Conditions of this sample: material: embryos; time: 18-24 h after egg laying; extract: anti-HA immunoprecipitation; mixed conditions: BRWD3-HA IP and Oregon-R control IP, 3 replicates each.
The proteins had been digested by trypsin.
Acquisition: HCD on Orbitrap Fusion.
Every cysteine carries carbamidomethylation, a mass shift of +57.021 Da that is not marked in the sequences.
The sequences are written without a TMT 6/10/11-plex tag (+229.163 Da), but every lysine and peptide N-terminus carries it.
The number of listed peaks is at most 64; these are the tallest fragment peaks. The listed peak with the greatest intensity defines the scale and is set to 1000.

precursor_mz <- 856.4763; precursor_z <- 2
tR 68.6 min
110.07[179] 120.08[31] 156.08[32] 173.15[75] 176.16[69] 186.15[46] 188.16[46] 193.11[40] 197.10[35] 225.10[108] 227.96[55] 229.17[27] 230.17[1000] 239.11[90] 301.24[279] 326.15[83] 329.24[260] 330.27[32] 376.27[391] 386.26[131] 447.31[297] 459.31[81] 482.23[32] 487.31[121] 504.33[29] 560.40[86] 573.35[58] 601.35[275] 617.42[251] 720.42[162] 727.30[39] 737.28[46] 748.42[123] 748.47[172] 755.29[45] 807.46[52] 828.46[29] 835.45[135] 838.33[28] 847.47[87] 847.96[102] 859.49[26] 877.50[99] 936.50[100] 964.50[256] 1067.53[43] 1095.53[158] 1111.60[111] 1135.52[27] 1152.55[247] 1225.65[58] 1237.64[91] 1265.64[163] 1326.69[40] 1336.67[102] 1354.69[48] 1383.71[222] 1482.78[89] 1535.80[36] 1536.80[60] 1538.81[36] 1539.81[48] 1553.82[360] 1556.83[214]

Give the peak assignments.
imm F at 120.08, tag ion at 230.17, a1 at 301.24, b1 at 329.24, y1 at 376.27, b2 at 386.26, y2 at 447.31, a3 at 459.31, b3 at 487.31, y3 at 560.40, a4 at 573.35, b4 at 601.35, y4 at 617.42, a5 at 720.42, b5 at 748.42, a6 at 807.46, b6 at 835.45, precursor-18(2+) at 847.47, precursor-17(2+) at 847.96, y6-18 at 859.49, y6 at 877.50, a7 at 936.50, b7 at 964.50, a8 at 1067.53, b8 at 1095.53, y8 at 1111.60, b9-17 at 1135.52, b9 at 1152.55, y9 at 1225.65, a10 at 1237.64, b10 at 1265.64, y10 at 1326.69, b11 at 1336.67, y11 at 1383.71

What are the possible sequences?
VGTNFSEMGLAK 0.99